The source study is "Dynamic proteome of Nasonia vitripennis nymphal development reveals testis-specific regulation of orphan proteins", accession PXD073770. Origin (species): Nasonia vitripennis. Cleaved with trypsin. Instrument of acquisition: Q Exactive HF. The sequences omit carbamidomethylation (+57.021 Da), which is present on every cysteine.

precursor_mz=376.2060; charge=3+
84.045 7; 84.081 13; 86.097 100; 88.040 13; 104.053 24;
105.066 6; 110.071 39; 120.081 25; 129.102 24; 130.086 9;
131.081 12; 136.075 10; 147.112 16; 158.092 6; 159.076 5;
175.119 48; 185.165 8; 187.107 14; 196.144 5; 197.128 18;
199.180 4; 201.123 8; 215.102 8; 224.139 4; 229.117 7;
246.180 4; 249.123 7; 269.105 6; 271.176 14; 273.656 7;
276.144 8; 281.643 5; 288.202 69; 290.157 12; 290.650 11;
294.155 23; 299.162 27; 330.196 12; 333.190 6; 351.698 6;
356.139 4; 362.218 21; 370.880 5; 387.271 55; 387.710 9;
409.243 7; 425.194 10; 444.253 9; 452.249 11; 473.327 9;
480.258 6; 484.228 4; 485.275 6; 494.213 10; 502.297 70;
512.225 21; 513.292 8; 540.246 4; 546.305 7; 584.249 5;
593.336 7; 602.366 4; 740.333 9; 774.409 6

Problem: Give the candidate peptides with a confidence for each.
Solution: GVHMSLDVLR
Est. probability: 0.99

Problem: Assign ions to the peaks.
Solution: 86.097 (Imm-L/I) | 88.040 (Imm-D) | 104.053 (Imm-M) | 110.071 (Imm-H) | 129.102 (a2+) | 158.092 (y1-NH3+) | 175.119 (y1+) | 187.107 (internal-DV-CO) | 201.123 (internal-SL) | 215.102 (internal-DV) | 229.117 (internal-LD) | 269.105 (internal-HM) | 271.176 (y2-NH3+) | 276.144 (b3-H2O+) | 288.202 (y2+) | 294.155 (b3+) | 356.139 (internal-HMS) | 387.271 (y3+) | 425.194 (b4+) | 485.275 (y4-NH3+) | 494.213 (b5-H2O+) | 502.297 (y4+) | 512.225 (b5+) | 740.333 (b7+)